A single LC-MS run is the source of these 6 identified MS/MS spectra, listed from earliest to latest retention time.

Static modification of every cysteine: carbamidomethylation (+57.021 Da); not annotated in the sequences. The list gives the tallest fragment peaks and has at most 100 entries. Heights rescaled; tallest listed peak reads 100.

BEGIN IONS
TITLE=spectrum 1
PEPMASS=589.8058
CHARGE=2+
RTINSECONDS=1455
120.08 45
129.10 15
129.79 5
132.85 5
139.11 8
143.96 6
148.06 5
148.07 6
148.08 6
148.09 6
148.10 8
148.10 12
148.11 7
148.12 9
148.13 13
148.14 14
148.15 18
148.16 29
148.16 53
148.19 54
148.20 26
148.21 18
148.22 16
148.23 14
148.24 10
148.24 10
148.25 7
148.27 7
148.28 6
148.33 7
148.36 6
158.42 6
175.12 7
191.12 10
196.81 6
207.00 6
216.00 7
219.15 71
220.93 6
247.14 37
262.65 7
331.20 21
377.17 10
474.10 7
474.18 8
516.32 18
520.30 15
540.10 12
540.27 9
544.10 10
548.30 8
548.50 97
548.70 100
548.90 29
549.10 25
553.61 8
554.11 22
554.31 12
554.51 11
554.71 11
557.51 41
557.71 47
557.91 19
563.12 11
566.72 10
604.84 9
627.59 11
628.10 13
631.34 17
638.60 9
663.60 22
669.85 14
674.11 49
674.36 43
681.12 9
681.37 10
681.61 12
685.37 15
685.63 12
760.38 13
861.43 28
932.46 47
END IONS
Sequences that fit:
1. VFATEDGKPSK (prob. 99%)
Precursor error: -0.7 ppm; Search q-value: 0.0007
Peaks accounted for:
120.08: imm. F
129.10: y1-H2O
219.15: a2
247.14: b2
331.20: y3
516.32: y5
540.27: y10++
631.34: y6
760.38: y7
861.43: y8
932.46: y9

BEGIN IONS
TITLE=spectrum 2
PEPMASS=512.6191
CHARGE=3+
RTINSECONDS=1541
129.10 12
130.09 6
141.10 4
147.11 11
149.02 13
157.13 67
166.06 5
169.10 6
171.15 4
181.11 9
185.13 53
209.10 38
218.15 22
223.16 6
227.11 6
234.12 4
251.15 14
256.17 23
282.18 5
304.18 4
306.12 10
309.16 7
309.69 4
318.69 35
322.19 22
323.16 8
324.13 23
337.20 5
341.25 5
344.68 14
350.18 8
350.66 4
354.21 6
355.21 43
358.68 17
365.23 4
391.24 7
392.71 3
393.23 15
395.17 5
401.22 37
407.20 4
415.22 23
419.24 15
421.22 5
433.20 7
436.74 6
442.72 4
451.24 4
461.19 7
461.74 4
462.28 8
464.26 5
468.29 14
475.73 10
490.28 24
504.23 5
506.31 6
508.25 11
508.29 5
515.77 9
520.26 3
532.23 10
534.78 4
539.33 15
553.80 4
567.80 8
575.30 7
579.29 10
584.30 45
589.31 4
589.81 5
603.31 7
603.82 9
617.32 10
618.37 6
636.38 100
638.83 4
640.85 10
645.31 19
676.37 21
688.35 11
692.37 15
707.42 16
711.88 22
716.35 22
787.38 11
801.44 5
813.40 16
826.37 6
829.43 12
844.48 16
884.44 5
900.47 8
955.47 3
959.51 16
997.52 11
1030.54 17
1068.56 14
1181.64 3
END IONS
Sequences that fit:
1. LAAIHADHAPAIHAK (prob. 99%)
Precursor error: -0.9 ppm; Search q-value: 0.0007
Peaks accounted for:
129.10: y1-H2O
130.09: y1-NH3
141.10: AP-CO internal
147.11: y1
157.13: a2
169.10: AP internal
181.11: HA-CO internal
185.13: b2
209.10: HA internal
218.15: y2
223.16: IH-CO internal
251.15: IH internal
256.17: b3
282.18: PAI internal
318.69: y6++
322.19: AIH internal
324.13: HAD internal
337.20: y3-H2O
354.21: y7++
355.21: y3
393.23: AAIH internal
395.17: ADHA internal
415.22: b8++
419.24: PAIH internal
451.24: y13+++
461.19: HADH internal
468.29: y4
490.28: PAIHA internal
506.31: b5
515.77: y10++
534.78: b11++
539.33: y5
575.30: y11-H2O++
584.30: y11++
636.38: y6
640.85: y12++
676.37: y13++
692.37: b7
707.42: y7
711.88: y14++
801.44: a8
829.43: b8
844.48: y8
900.47: b9
959.51: y9
997.52: b10
1030.54: y10
1068.56: b11
1181.64: b12

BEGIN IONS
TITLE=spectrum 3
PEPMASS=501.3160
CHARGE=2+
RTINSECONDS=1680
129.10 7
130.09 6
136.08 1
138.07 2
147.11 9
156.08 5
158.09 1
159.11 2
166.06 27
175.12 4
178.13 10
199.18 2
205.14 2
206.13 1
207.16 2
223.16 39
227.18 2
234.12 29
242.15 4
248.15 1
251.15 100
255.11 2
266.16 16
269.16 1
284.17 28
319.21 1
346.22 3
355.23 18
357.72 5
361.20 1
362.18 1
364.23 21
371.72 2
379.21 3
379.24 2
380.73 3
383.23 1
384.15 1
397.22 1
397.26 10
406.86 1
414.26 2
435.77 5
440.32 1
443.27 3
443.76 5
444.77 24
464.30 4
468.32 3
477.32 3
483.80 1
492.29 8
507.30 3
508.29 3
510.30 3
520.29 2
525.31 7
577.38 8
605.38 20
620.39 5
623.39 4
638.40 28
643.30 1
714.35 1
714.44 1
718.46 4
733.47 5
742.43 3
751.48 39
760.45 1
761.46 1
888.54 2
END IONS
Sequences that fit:
1. LHIIQLHK (prob. 99%)
Precursor error: -0.7 ppm; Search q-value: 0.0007
Peaks accounted for:
129.10: y1-H2O
130.09: y1-NH3
147.11: y1
199.18: II-CO internal
223.16: a2
227.18: II internal
242.15: IQ internal
251.15: b2
266.16: y2-H2O
284.17: y2
346.22: b3-H2O
355.23: IIQ internal
364.23: b3
379.21: QLH internal
379.24: y3-H2O
397.26: y3
444.77: y7++
468.32: IIQL internal
477.32: b4
492.29: HIIQ internal
507.30: y4-H2O
508.29: y4-NH3
525.31: y4
577.38: a5
605.38: b5
638.40: y5
718.46: b6
751.48: y6
888.54: y7

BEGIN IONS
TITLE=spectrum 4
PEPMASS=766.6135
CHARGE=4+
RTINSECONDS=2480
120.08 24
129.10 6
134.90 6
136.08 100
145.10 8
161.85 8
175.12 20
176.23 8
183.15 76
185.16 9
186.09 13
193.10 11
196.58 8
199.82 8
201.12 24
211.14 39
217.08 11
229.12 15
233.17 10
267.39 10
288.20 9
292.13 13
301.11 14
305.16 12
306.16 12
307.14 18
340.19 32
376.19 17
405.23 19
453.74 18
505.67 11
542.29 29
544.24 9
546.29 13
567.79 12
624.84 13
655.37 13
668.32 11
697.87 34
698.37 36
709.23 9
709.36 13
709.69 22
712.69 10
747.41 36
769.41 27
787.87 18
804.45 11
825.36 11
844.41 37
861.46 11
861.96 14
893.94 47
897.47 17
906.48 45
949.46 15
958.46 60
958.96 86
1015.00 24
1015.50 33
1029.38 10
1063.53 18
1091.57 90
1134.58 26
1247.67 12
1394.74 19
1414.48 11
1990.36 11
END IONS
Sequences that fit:
1. GGGYESEDAYQNADLVFLDIHNIHVMR (prob. 99%)
Precursor error: +1.8 ppm; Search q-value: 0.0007
Peaks accounted for:
120.08: imm. F
136.08: imm. Y
175.12: y1
301.11: NAD internal
306.16: y2
376.19: FLD internal
405.23: y3
453.74: y7++
542.29: y4
567.79: y9++
655.37: y5
697.87: y11++
698.37: y11++ M+1
747.41: y12++
769.41: y6
861.46: y14++
861.96: y14++ M+1
906.48: y7
1029.38: b10
1134.58: y9
1247.67: y10
1394.74: y11

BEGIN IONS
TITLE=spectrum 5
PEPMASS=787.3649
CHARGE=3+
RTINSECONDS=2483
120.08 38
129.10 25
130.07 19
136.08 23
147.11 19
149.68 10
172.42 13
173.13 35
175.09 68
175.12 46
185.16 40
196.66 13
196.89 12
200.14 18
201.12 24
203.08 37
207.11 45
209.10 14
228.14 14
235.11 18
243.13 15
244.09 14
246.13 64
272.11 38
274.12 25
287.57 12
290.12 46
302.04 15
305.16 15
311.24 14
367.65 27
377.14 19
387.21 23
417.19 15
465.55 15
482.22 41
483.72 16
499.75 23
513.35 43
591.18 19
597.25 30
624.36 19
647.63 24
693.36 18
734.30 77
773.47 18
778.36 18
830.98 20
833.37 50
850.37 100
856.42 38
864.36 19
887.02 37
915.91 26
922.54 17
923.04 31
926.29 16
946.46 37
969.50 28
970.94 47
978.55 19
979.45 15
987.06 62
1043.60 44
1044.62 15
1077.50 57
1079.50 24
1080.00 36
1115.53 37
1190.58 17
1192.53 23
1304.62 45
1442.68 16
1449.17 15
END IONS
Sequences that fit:
1. MASIQDCLHNLMLVHDFCR (prob. 99%)
Precursor error: +1.5 ppm; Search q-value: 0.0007
Peaks accounted for:
120.08: imm. F
175.09: a2
175.12: y1
203.08: b2
272.11: b3-H2O
290.12: b3
367.65: y5++
417.19: y6++
482.22: y3
597.25: y4
734.30: y5
833.37: y6
946.46: y7
970.94: y15-NH3++
979.45: y15++
1077.50: y8
1079.50: y17++
1080.00: y17++ M+1
1190.58: y9
1304.62: y10

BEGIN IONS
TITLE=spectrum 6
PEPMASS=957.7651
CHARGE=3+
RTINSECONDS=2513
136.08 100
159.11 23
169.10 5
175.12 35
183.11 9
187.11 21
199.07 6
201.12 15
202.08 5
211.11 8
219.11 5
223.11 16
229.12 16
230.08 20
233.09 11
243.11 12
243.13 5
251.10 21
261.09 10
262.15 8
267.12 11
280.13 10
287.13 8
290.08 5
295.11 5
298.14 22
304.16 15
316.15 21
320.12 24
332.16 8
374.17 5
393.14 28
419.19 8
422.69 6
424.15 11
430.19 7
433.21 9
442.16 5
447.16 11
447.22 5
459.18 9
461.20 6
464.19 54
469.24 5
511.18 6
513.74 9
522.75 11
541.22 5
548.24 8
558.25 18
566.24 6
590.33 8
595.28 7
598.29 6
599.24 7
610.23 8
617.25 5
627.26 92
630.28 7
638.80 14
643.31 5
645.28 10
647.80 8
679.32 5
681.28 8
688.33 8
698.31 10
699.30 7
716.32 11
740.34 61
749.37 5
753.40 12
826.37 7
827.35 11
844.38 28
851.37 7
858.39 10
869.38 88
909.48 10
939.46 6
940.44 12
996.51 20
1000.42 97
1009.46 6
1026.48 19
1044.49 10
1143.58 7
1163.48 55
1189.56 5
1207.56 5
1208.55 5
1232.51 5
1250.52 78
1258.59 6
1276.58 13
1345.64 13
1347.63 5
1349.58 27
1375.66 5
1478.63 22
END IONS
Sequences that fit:
1. VSENQSAQLSYSVEVSYMEIYCER (prob. 99%)
Precursor error: -0.1 ppm; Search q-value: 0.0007; Source protein: Kinesin-like protein KIF1C (KIF1C, O43896); Species: Homo sapiens
Peaks accounted for:
136.08: imm. Y
159.11: a2
169.10: b2-H2O
175.12: y1
183.11: LS-H2O internal
187.11: b2
201.12: LS internal
211.11: VE-H2O internal
223.11: SY-CO internal
229.12: VE internal
233.09: SY-H2O internal
243.11: NQ internal
243.13: EI internal
251.10: SY internal
261.09: ME internal
267.12: YM-CO internal
287.13: y2-NH3
290.08: CE internal
295.11: YM internal
298.14: b3-H2O
304.16: y2
316.15: b3
374.17: MEI internal
424.15: YME internal
430.19: b4
447.16: y3-NH3
459.18: SENQ internal
464.19: y3
511.18: SYME internal
541.22: b5-NH3
558.25: b5
610.23: y4-NH3
617.25: y9-NH3++
627.26: y4
645.28: b6
688.33: a7
698.31: b7-H2O
716.32: b7
740.34: y5
826.37: b8-H2O
827.35: b8-NH3
844.38: b8
851.37: y6-H2O
869.38: y6
939.46: b9-H2O
940.44: b9-NH3
1000.42: y7
1026.48: b10-H2O
1044.49: b10
1163.48: y8
1207.56: b11
1232.51: y9-H2O
1250.52: y9
1276.58: b12-H2O
1349.58: y10
1375.66: b13-H2O
1478.63: y11

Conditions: The peptides come from proteins digested with trypsin. Source instrument: Orbitrap Fusion.